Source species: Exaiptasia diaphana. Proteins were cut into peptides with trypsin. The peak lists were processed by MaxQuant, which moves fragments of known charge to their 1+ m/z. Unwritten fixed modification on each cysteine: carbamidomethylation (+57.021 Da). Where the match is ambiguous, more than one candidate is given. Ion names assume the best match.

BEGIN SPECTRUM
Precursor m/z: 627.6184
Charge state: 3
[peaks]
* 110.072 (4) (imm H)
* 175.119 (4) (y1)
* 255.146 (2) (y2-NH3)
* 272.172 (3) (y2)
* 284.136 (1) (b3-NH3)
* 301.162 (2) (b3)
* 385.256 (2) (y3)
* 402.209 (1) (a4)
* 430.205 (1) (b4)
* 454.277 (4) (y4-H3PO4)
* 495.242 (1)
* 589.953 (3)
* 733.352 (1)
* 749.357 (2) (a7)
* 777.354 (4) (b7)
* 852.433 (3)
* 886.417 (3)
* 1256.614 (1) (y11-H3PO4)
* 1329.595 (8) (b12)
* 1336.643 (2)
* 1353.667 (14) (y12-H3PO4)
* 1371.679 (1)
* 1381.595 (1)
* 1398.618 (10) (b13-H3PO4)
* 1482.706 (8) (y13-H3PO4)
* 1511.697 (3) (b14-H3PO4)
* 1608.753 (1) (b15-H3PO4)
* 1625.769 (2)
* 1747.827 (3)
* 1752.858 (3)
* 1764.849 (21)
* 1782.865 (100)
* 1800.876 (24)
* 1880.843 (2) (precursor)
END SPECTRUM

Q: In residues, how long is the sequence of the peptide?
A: Residue count: 16.

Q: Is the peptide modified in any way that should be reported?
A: Yes, the peptide carries phosphorylation on S13.

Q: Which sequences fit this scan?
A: GSREPSYHGSRDS(ph)LPR
How sure: probable
Not ruled out: GSREPSYHGS(ph)RDSLPR (unlikely)
These differ only in where the modification sits.

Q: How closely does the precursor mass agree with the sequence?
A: Theory gives m/z 627.6182; the error is then +0.4 ppm.